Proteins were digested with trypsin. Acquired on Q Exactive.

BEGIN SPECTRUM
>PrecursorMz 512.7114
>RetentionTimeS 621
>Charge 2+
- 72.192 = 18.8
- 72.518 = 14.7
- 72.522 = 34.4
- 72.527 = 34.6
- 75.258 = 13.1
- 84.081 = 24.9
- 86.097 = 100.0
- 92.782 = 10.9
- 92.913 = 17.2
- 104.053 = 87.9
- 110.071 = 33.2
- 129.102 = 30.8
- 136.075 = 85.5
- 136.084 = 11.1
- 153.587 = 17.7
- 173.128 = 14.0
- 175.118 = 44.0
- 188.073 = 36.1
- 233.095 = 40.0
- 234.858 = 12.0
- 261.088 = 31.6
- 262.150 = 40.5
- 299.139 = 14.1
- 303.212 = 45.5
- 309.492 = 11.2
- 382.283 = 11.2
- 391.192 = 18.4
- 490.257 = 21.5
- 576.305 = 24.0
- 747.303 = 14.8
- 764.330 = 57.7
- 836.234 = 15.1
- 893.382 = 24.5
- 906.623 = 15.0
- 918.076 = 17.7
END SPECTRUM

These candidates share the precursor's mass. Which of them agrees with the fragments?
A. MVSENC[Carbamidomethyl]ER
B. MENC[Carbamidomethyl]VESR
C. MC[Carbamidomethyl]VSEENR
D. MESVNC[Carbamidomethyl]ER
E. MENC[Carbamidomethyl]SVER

B fits best.

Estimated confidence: high, 99%
Fragment assignments:
104.053 imm. M
175.118 y1
233.095 a2
261.088 b2
262.150 y2
391.192 y3
490.257 y4
747.303 y6-17
764.330 y6
893.382 y7